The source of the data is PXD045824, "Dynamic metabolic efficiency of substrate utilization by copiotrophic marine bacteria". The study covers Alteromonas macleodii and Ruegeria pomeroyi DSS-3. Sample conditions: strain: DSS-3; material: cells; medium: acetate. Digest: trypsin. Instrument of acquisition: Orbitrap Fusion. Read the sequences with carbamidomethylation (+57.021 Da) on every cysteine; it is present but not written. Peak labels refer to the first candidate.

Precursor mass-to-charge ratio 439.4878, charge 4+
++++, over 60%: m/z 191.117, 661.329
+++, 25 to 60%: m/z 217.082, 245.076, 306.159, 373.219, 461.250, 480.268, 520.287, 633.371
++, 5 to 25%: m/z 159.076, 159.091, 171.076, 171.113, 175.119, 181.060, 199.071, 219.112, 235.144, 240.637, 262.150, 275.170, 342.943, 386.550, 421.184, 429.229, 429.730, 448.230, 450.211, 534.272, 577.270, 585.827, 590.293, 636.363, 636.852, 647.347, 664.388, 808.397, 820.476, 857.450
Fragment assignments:
y1: 175.119
y4: 480.268
y4++: 240.637
y6: 664.388
y8: 820.476
y12++: 585.827
b2: 217.082
b2-H2O: 199.071
Match: ESLGPTGVGHGVALPHAR
Certainty: fairly high
Mods: none
Formula: C76H123N25O23
Calculated monoisotopic mass: 1753.9224 Da
Explained intensity: 19%
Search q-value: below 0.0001
From protein: PTS IIA-like nitrogen-regulatory protein PtsN (ptsN, Q5LWN4)
Order not shown by the fragments: E1-S2, L3-T6, G7-H10, G11-V12, A13-L14, P15-A17
Probably mixed in: AFAEWGAK (2+, m/z 440.22): b2 219.112, y3 275.170, y4 461.250, y5 590.293, y6 661.329, y7 808.397